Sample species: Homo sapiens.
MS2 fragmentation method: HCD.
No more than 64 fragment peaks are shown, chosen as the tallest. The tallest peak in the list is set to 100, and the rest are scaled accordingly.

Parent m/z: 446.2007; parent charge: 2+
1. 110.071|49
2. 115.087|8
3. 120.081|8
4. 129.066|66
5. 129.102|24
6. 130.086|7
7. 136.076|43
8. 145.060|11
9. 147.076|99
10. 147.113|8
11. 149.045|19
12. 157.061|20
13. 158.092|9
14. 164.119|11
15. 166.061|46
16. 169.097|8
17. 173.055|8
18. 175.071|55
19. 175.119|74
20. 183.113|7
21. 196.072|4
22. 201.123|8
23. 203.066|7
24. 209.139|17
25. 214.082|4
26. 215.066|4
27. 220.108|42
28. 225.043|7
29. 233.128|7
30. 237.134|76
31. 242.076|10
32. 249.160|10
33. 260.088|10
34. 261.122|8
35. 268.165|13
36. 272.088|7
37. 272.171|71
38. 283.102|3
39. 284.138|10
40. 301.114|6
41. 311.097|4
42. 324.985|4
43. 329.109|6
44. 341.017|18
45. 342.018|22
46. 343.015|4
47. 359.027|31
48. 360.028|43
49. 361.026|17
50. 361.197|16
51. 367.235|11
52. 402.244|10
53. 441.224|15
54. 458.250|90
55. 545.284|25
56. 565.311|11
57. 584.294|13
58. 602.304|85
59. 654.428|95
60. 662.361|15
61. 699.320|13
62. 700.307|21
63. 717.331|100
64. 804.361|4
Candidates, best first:
#1 SSN[Deamidated]GSPWR (confidence 99%)
Molecular formula: C37H54N12O14 | Theoretical neutral mass: 890.3882 Da | Error: -1.6 ppm | Intensity explained: 45% | Protein match: Large ribosomal subunit protein mL46 (MRPL46, Q9H2W6) | Organism: Homo sapiens | Residues whose order the peaks leave open: none
Fragment ions:
1. 110.071|49 = ?
2. 115.087|8 = ?
3. 120.081|8 = ?
4. 129.066|66 = ?
5. 129.102|24 = ?
6. 130.086|7 = ?
7. 136.076|43 = ?
8. 145.060|11 = internal GS
9. 147.076|99 = a2
10. 147.113|8 = ?
11. 149.045|19 = ?
12. 157.061|20 = b2-H2O
13. 158.092|9 = y1-NH3
14. 164.119|11 = ?
15. 166.061|46 = ?
16. 169.097|8 = ?
17. 173.055|8 = internal N[Deamidated]G
18. 175.071|55 = b2
19. 175.119|74 = y1
20. 183.113|7 = ?
21. 196.072|4 = ?
22. 201.123|8 = ?
23. 203.066|7 = internal SN[Deamidated]
24. 209.139|17 = ?
25. 214.082|4 = ?
26. 215.066|4 = ?
27. 220.108|42 = ?
28. 225.043|7 = ?
29. 233.128|7 = ?
30. 237.134|76 = ?
31. 242.076|10 = internal SN[Deamidated]G-H2O
32. 249.160|10 = ?
33. 260.088|10 = internal SN[Deamidated]G
34. 261.122|8 = ?
35. 268.165|13 = ?
36. 272.088|7 = b3-H2O
37. 272.171|71 = ?
38. 283.102|3 = ?
39. 284.138|10 = internal PW
40. 301.114|6 = ?
41. 311.097|4 = ?
42. 324.985|4 = ?
43. 329.109|6 = b4-H2O
44. 341.017|18 = ?
45. 342.018|22 = ?
46. 343.015|4 = ?
47. 359.027|31 = ?
48. 360.028|43 = ?
49. 361.026|17 = ?
50. 361.197|16 = y2
51. 367.235|11 = ?
52. 402.244|10 = ?
53. 441.224|15 = y3-NH3
54. 458.250|90 = y3
55. 545.284|25 = y4
56. 565.311|11 = ?
57. 584.294|13 = y5-H2O
58. 602.304|85 = y5
59. 654.428|95 = ?
60. 662.361|15 = ?
61. 699.320|13 = y6-H2O
62. 700.307|21 = y6-NH3
63. 717.331|100 = y6
64. 804.361|4 = y7